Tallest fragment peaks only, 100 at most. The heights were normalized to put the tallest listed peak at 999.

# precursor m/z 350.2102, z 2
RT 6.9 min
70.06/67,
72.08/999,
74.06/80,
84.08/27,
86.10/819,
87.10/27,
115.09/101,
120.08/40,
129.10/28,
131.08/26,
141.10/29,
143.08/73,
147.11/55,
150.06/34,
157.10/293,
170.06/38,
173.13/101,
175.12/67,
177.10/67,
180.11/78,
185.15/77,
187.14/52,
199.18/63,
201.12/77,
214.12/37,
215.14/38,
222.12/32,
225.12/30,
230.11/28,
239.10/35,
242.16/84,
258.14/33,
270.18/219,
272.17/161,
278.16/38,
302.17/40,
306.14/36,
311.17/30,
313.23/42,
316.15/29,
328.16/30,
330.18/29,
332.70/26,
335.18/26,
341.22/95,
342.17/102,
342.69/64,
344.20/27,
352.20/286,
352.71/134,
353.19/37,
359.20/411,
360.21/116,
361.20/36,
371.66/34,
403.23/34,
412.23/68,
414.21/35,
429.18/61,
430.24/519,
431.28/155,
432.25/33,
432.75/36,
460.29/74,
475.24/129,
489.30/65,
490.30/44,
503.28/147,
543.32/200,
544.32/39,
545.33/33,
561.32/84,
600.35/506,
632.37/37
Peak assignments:
70.06  immonium P
72.08  immonium V
86.10  immonium L/I
87.10  immonium L/I isotope
129.10  a2
175.12  y1
270.18  b3
272.17  y5++
341.22  b4
359.20  y3
412.23  y4-H2O
430.24  y4
543.32  y5
600.35  y6
Top candidate: VGIAPSR, probability 0.98
Mods: none | Formula: C30H54N10O9 | Theoretical neutral mass: 698.4075 Da | Explained intensity: 52% | Cleavages seen: 5 of 6 | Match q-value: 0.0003 | Species: Methylotuvimicrobium alcaliphilum

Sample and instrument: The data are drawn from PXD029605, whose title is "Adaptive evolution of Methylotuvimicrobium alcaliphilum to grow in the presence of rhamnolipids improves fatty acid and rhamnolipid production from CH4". In terms of species, the sample is from Methylotuvimicrobium alcaliphilum 20Z. Sample details: material: cells; medium: Pi medium with methane. Enzyme: trypsin. For these measurements the instrument was 6550 iFunnel Q-TOF LC/MS.